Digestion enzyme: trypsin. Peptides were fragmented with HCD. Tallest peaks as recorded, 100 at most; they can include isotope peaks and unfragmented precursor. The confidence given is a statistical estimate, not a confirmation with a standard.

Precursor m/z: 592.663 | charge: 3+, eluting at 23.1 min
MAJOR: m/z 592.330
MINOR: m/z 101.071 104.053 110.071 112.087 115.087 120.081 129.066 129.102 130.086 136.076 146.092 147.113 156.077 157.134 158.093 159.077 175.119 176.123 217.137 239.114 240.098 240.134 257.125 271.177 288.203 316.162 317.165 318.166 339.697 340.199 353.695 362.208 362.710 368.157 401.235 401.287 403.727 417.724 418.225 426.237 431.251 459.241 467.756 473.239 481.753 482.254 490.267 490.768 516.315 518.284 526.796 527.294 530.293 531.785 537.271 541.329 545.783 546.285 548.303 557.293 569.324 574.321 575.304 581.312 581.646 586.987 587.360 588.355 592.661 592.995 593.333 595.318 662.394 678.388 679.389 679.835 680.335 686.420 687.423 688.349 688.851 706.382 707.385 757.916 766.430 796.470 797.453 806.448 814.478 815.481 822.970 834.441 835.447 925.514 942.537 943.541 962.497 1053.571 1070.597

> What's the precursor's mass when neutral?
The value is 1774.967 Da, the product of (m/z − 1.00728) and 3.

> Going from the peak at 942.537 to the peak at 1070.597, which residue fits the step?
For a gap of 128.060, the match is glutamine (Q), with residue mass 128.059.

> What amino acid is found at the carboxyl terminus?
Arginine, written R.

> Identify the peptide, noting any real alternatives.
MLRPAHQQQVADILR [high]

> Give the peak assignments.
| m/z | ion |
|---|---|
| 706.382 | b_6 |
| 175.119 | y_1 |
| 110.071 | H immonium |
| 686.420 | y_6 |
| 101.071 | Q immonium |
| 814.478 | y_7 |
| 417.724 | b_7^2+ |
| 401.287 | y_3 |
| 481.753 | b_8^2+ |
| 586.987 | precursor-NH3^3+ |
| 942.537 | y_8 |
| 545.783 | b_9^2+ |
| 569.324 | b_5 |
| 678.388 | a_6 |
| 592.661 | precursor^3+ |
| 401.235 | b_3 |
| 834.441 | b_7 |
| 353.695 | b_6^2+ |
| 707.385 | b_6 iso1 |
| 688.349 | b_12^2+ |
| 516.315 | y_4 |
| 592.995 | precursor^3+ iso1 |
| 797.453 | y_7-NH3 |
| 257.125 | int QQ |
| 925.514 | y_8-NH3 |
| 217.137 | a_2 |
| 104.053 | M immonium |
| 158.093 | y_1-NH3 |
| 482.254 | b_8^2+ iso1 |
| 679.835 | b_12-NH3^2+ |
| 418.225 | b_7^2+ iso1 |
| 593.333 | precursor^3+ iso2 |
| 526.796 | y_9-H2O^2+ |
| 541.329 | a_5 |
| 537.271 | b_9-NH3^2+ |
| 815.481 | y_7 iso1 |
| 943.541 | y_8 iso1 |
| 546.285 | b_9^2+ iso1 |
| 112.087 | R-NH3 immonium |
| 288.203 | y_2 |
| 687.423 | y_6 iso1 |
| 688.851 | b_12^2+ iso1 |
| 1070.597 | y_9 |
| 1053.571 | y_9-NH3 |
| 176.123 | y_1 iso1 |
| 962.497 | b_8 |
| 473.239 | b_8-NH3^2+ |
| 757.916 | y_13-NH3^2+ |
| 271.177 | y_2-NH3 |
| 806.448 | a_7 |
| 796.470 | y_7-H2O |
| 822.970 | y_14^2+ |
| 595.318 | b_10^2+ |
| 680.335 | b_12-NH3^2+ iso1 |
| 527.294 | y_9-H2O^2+ iso1 |
| 766.430 | y_13^2+ |
| 679.389 | a_6 iso1 |
| 835.447 | b_7 iso1 |